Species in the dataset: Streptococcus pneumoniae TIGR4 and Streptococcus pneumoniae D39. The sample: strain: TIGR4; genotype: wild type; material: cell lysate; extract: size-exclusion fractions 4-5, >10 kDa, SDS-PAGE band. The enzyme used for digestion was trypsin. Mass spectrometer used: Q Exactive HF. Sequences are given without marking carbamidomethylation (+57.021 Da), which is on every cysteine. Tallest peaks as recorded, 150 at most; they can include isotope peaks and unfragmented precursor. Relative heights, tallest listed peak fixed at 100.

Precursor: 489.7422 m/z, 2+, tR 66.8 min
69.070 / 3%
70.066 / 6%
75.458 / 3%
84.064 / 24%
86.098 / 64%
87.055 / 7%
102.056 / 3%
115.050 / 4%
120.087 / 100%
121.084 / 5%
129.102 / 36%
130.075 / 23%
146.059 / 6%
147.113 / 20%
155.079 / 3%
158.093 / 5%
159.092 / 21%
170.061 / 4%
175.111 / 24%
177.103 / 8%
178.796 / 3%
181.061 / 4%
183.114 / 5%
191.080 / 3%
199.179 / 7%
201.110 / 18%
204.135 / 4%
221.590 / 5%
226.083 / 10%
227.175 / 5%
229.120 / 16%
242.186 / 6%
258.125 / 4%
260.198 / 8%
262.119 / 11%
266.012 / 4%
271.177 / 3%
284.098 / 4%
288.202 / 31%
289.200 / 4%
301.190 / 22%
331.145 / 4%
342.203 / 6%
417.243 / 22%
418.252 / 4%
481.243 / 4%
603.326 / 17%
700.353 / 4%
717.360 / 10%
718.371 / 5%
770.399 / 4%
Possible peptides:
#1 GGFNWELR 0.99
PTMs: none; Error: -2.1 ppm; Cleavages seen: 5 of 7; Organism: Streptococcus pneumoniae
Peak annotations: y2 at 288.20, y3 at 417.24, y4 at 603.33, y5 at 717.36, b2 at 115.05, b3 at 262.12, y1-17 at 158.09, y2-17 at 271.18, y5-17 at 700.35, a2 at 87.06, imm L/I at 86.10, imm E at 102.06, imm W at 159.09